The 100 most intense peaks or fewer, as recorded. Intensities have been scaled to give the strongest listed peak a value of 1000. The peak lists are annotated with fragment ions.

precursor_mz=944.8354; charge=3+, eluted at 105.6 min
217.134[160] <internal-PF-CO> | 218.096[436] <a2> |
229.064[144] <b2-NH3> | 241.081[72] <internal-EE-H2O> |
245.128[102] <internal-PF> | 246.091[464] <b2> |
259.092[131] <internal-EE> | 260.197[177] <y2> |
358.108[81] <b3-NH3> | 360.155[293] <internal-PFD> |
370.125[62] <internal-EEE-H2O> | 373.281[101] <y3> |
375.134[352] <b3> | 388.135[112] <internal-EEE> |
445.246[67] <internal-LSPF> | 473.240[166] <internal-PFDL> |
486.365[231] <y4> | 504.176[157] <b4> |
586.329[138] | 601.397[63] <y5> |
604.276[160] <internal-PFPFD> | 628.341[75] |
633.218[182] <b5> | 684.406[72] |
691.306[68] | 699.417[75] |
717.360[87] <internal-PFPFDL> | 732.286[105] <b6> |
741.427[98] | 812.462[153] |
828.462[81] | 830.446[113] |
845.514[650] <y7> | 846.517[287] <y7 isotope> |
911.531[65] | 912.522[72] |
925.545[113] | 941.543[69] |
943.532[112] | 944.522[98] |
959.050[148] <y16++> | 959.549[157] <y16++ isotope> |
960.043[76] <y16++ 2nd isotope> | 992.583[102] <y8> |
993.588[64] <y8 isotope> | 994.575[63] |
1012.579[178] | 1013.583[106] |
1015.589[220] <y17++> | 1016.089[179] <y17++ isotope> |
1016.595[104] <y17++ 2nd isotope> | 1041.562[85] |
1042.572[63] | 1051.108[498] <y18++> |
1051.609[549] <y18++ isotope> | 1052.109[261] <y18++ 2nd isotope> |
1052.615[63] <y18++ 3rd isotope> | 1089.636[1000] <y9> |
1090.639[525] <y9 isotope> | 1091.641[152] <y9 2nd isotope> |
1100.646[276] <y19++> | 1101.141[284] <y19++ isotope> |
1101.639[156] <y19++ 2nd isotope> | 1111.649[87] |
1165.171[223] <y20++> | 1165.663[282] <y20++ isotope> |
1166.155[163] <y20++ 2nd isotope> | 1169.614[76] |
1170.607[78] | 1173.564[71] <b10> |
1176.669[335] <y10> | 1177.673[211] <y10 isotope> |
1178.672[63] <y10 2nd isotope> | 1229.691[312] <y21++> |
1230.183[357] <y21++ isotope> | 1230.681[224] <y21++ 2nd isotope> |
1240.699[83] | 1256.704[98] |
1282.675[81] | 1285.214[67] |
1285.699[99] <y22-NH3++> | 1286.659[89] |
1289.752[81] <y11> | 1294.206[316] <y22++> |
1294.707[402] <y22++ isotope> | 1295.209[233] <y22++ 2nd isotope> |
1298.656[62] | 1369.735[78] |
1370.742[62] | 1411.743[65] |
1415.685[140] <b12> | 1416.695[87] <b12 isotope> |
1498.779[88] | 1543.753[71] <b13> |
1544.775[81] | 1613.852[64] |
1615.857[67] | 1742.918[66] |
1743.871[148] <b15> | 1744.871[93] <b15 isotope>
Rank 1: NMEEEVAITRIEQLSPFPFDLLLK, confident, 99%
Modified residues: none; Calculated mass: 2831.4779 Da; Precursor mass error: +2.3 ppm; Backbone bonds with an ion: 18 of 23; Order not fixed by the main ion series: N1-M2, T9-R10, I11-E12, P18-F19, L23-K24

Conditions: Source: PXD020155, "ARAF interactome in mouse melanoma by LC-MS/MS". Sample source (organism): Mus musculus. The sample: strain: NRAS-mutated mouse melanoma cells; material: cultured melanoma cells; medium: HAM F-12 with 10% fetal bovine serum; extract: anti-ARAF immunoprecipitation, on-bead tryptic digest. The digesting enzyme was trypsin. Setup: Q Exactive HF-X, HCD.